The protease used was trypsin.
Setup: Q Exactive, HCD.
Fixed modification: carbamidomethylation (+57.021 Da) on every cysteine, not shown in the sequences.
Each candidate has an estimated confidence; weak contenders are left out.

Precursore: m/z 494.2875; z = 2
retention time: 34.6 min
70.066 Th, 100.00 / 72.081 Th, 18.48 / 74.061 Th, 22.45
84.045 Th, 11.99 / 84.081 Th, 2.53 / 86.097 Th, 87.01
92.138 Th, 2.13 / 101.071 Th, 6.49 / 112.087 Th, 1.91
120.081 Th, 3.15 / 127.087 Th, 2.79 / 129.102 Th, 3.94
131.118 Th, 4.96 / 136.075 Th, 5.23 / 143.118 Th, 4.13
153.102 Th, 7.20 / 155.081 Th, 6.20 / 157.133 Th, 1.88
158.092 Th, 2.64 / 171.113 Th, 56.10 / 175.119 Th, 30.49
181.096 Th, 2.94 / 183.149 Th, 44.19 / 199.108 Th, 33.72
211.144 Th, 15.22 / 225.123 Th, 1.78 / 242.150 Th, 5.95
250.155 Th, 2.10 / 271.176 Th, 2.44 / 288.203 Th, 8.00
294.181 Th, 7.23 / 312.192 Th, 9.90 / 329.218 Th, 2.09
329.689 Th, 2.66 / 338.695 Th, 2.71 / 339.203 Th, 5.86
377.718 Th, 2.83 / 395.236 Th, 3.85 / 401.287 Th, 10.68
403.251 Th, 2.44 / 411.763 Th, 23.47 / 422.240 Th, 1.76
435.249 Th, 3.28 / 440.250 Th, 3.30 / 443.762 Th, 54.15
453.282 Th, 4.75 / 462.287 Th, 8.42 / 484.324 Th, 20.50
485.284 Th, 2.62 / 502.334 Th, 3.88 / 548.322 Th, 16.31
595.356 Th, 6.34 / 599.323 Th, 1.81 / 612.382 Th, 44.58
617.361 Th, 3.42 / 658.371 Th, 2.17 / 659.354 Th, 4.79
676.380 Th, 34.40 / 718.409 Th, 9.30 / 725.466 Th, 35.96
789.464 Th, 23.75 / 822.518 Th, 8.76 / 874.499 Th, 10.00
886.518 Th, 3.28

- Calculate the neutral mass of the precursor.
  First m/z − 1.00728, then × 2: 986.560 Da.

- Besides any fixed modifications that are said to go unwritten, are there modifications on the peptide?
  Yes, it bears oxidation on M5.

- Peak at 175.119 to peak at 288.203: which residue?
  The gap is 113.084, which matches leucine or isoleucine (L/I), residue mass 113.084.

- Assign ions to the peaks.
  - 70.066: imm. P
- 74.061: a1
- 84.045: imm. Q-NH3
- 86.097: imm. L/I
- 101.071: imm. Q
- 112.087: imm. R-NH3
- 158.092: y1-NH3
- 171.113: a2
- 175.119: y1
- 181.096: b2-H2O
- 183.149: internal PL-CO
- 199.108: b2
- 211.144: internal PL
- 242.150: internal LQ
- 271.176: y2-NH3
- 288.203: y2
- 294.181: b3-H2O
- 312.192: b3
- 338.695: y5^2+
- 339.203: internal PLQ
- 395.236: y6^2+
- 401.287: y3
- 411.763: y7-CH4SO^2+
- 422.240: b4-H2O
- 435.249: y7-NH3^2+
- 440.250: b4
- 443.762: y7^2+
- 462.287: p-CH4SO^2+
- 484.324: y4-CH4SO
- 485.284: p-H2O^2+
- 548.322: y4
- 599.323: internal PLQM[Oxidation]L
- 612.382: y5-CH4SO
- 659.354: y5-NH3
- 676.380: y5
- 725.466: y6-CH4SO
- 789.464: y6
- 822.518: y7-CH4SO
- 886.518: y7

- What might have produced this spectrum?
  TPLQM[Oxidation]LLR (probable, 90%); alternatively TPIQM[Oxidation]LLR (outside chance, 10%)
Mass alone cannot separate the I and L versions.

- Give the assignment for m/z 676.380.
  The ion y5 gives the peak at m/z 676.380; it corresponds to the last 5 residues (QMLLR), charge 1+.